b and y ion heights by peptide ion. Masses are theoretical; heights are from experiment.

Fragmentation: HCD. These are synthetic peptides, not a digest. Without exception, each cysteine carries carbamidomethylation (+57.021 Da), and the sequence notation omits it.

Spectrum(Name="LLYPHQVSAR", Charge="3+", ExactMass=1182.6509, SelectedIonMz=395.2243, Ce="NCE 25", ions=[(349.191, 100, "y6²⁺"), (397.717, 93, "y7²⁺"), (479.249, 55, "y8²⁺"), (560.315, 21, "y5"), (535.791, 17, "y9²⁺"), (794.427, 16, "y7"), (227.175, 14, "b2"), (697.374, 12, "y6"), (432.257, 10, "y4"), (333.188, 5, "y3"), (175.119, 3, "y1")])

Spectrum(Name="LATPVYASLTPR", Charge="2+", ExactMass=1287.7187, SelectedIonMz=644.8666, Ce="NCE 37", ions=[(807.436, 100, "y7"), (1003.557, 57, "y9"), (644.373, 47, "y6"), (185.128, 39, "b2"), (906.504, 29, "y8"), (573.336, 26, "y5"), (272.172, 11, "y2"), (286.176, 8, "b3"), (373.219, 7, "y3"), (486.303, 6, "y4"), (175.119, 5, "y1"), (502.282, 5, "y9²⁺"), (1104.605, 5, "y10"), (1175.642, 3, "y11")])

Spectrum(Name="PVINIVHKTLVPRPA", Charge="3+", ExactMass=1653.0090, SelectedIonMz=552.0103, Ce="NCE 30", ions=[(729.451, 100, "y13²⁺"), (197.128, 48, "b2"), (753.462, 35, "y7"), (778.985, 33, "y14²⁺"), (440.262, 29, "y4"), (672.909, 25, "y12²⁺"), (652.414, 17, "y6"), (509.811, 16, "y9²⁺"), (451.285, 15, "b8²⁺"), (539.330, 14, "y5"), (441.282, 13, "y8²⁺"), (881.557, 13, "y8"), (1018.616, 11, "y9"), (537.340, 9, "b5"), (501.808, 8, "b9²⁺"), (559.346, 8, "y10²⁺"), (310.213, 7, "b3"), (636.408, 7, "b6"), (187.108, 5, "y2"), (424.255, 5, "b4"), (615.888, 5, "y11²⁺"), (387.237, 4, "b7²⁺"), (558.350, 3, "b10²⁺"), (1117.684, 3, "y10")])